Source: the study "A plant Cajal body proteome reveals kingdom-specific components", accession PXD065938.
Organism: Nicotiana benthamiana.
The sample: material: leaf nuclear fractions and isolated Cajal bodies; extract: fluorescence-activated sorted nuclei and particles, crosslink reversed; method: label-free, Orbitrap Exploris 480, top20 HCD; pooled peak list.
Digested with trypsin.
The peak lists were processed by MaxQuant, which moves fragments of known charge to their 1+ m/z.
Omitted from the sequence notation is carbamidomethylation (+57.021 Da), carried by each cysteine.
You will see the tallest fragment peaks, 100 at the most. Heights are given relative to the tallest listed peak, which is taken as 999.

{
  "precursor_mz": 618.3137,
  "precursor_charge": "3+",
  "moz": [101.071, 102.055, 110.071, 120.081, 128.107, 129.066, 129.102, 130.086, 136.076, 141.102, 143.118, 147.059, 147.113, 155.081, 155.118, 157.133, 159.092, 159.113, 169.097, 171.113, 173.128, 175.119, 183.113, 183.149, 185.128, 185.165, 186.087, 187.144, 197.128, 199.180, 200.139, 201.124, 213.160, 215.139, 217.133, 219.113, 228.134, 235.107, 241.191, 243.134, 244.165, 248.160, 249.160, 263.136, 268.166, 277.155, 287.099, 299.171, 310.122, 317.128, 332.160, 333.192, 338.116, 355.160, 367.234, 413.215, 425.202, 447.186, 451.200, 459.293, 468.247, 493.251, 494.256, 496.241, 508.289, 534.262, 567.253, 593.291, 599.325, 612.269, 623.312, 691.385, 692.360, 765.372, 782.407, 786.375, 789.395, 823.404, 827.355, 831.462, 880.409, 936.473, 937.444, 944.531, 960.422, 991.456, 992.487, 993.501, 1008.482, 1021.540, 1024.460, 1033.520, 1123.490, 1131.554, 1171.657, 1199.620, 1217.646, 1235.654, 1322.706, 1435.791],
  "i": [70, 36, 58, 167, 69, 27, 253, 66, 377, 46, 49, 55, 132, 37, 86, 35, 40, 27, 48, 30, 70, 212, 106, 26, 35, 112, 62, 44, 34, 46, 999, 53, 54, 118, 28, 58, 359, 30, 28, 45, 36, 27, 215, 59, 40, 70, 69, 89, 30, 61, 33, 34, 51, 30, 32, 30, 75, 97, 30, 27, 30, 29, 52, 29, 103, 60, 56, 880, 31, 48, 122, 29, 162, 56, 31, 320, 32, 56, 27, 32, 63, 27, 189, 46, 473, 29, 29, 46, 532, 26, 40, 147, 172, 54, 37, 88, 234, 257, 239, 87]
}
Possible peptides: not identified
Precursor neutral mass: 1851.919 Da